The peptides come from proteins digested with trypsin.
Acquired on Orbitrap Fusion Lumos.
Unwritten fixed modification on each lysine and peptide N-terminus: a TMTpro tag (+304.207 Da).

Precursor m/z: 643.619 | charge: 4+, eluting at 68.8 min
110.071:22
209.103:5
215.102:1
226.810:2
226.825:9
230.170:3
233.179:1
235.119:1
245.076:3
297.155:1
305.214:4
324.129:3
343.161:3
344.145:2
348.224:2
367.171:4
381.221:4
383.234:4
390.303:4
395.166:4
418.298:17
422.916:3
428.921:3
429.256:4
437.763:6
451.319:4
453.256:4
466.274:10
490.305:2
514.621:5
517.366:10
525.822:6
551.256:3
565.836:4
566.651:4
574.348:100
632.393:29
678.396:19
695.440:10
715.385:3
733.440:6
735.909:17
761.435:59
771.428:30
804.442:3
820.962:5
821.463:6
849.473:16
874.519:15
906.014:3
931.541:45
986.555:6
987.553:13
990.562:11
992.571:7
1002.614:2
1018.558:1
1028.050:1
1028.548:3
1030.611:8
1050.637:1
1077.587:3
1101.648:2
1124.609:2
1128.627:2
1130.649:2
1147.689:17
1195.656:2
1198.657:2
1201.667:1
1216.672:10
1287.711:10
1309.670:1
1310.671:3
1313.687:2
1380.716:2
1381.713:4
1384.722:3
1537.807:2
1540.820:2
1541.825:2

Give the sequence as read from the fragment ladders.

The 4+ precursor at m/z 643.619 corresponds to a neutral mass of 2570.447 Da.

y series from the C-terminal end, starting value H2O + H+ (19.018):
y1 451.319: +432.301 = K(+304.21)
y3 695.440: +244.121 = maybe F + P, or L/I + M; order not shown
y? 1050.637: +355.197 = an unassigned stretch
y? 1147.689: +97.052 = P
Gap from the last y ion to MH+: 1423.77 = an unassigned stretch

b ladder, read from the N-terminal end, beginning with a proton (1.007):
b1 418.298: +417.291 = L/I with the terminal +304.21
b2 517.366: +99.068 = V
b3 632.393: +115.027 = D
b4 761.435: +129.042 = E
b5 874.519: +113.084 = L/I
b6 931.541: +57.022 = G
b7 1030.611: +99.070 = V
b8 1101.648: +71.037 = A
b9 1216.672: +115.024 = D
b10 1287.711: +71.039 = A

From b 1287.711, y 1147.689 and the neutral mass: 137.06 = H

The steps fix LVDELGVADAHP{355.197}{244.121}K, where a mass stands for residues that they leave open. L is written for L/I.

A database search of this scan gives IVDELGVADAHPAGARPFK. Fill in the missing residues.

355.197 Da is AGAR, whose residues add up to 355.197.
244.121 Da is PF, whose residues add up to 244.121.
Calculated mass 2570.447 Da; observed 2570.447 Da.

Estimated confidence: near certain, 99%
What each peak is:
574.348	y8^2
761.435	b4
931.541	b6
771.428	y12^2
632.393	b3
110.071	imm. H
678.396	y10^2
418.298	b1
735.909	y11^2
1147.689	y8
849.473	y14^2
874.519	b5
517.366	b2
1216.672	b9
1287.711	b10
695.440	y3
1030.611	b7
821.463	y13^2 13C
525.822	y7^2
733.440	a4
820.962	y13^2
209.103	int AH
514.621	y12^3
451.319	y1
395.166	int ADAH
390.303	a1
453.256	int PAGAR
305.214	cleaved tag
383.234	y8^3
566.651	y14^3
565.836	y8-17^2
429.256	y9^3 13C
1028.548	y17^2 13C
906.014	y15^2
428.921	y9^3
324.129	int DAH
1077.587	y18^2
245.076	int DE
343.161	int GVAD
1101.648	b8
490.305	y6^2
1198.657	b9-18
344.145	int VDE
348.224	y3^2
1002.614	a7
1028.050	y17^2
1050.637	y7
215.102	int VD
235.119	int HP
297.155	int PAGA